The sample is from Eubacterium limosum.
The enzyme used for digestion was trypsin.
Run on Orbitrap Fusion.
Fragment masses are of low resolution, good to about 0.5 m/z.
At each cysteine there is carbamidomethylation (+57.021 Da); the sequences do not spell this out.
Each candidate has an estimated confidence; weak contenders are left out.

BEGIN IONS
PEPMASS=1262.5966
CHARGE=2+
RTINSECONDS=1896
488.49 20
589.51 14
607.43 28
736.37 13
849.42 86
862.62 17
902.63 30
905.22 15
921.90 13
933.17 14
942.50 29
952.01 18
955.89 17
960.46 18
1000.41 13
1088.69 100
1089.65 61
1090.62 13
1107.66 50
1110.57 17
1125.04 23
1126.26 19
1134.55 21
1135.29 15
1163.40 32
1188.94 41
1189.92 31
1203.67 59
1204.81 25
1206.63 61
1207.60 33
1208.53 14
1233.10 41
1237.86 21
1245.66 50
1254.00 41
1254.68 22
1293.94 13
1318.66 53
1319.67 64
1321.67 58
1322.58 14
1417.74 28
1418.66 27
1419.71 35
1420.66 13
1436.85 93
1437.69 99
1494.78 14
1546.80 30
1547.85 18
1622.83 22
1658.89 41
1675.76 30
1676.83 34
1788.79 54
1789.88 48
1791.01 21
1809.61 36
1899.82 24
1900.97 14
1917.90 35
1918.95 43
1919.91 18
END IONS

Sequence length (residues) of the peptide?
22 amino acid residues.

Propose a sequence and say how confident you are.
AQGHNVEIEEVDDGEWEVVIEK
Confidence: very high

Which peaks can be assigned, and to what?
488.49 -> y4, 589.51 -> b6-H2O, 607.43 -> b6, 736.37 -> b7, 849.42 -> b8, 902.63 -> y7, 905.22 -> b16^2+, 960.46 -> b9-H2O, 1088.69 -> y9, 1089.65 -> y9 iso1, 1107.66 -> b10, 1125.04 -> b20^2+, 1134.55 -> y19^2+, 1163.40 -> y20^2+, 1203.67 -> y10, 1204.81 -> y10 iso1, 1206.63 -> b11, 1207.60 -> b11 iso1, 1254.00 -> precursor-H2O^2+, 1318.66 -> y11, 1321.67 -> b12, 1322.58 -> b12 iso1, 1417.74 -> y12, 1436.85 -> b13, 1437.69 -> b13 iso1, 1546.80 -> y13, 1547.85 -> y13 iso1, 1622.83 -> b15, 1675.76 -> y14, 1676.83 -> y14 iso1, 1788.79 -> y15, 1789.88 -> y15 iso1, 1917.90 -> y16, 1918.95 -> y16 iso1

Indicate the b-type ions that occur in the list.
b6, b7, b8, b10, b11, b12, b13, b15, b16 and b20.

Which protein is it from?
Sulfurtransferase TusA family protein (PTZ04_19225, A0ABT5UTV4), residues 52 to 73 (shared; other genes: 2).

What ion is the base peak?
m/z 1088.69 is y9: the last 9 residues (GEWEVVIEK), charge 1+.

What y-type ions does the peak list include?
y4, y7, y9, y10, y11, y12, y13, y14, y15, y16, y19 and y20.